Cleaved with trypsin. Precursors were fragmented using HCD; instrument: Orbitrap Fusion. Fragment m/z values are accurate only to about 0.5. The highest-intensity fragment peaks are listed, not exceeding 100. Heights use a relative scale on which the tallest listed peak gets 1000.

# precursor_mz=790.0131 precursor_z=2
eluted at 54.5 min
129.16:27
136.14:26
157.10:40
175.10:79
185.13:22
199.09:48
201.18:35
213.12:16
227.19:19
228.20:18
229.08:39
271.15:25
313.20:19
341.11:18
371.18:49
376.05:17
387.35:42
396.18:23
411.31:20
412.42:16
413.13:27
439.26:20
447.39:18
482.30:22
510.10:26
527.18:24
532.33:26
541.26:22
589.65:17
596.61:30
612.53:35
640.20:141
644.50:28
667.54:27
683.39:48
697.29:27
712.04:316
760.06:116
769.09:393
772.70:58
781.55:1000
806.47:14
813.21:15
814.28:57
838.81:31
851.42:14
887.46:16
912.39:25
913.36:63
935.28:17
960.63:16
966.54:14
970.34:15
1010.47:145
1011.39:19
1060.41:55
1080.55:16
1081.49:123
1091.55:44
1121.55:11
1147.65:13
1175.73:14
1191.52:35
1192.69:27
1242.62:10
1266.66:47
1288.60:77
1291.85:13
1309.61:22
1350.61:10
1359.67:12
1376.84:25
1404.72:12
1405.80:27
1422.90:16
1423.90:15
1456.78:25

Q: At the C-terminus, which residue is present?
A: That is arginine (R).

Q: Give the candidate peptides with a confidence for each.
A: RRVVVGLLLGEVIR
Assignment confidence: 0.99
Lower-ranked matches: none close

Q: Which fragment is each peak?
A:
- a1+, 129.16
- y1-H2O+, 157.10
- y1+, 175.10
- y2-NH3+, 271.15
- y3+, 387.35
- b6+, 667.54
- y13++, 712.04
- y8+, 912.39
- y12+, 1266.66
- a13+, 1376.84
- y13-NH3+, 1405.80

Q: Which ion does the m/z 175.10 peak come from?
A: The signal at m/z 175.10 is annotated y1+: the last residue (R), charge 1+.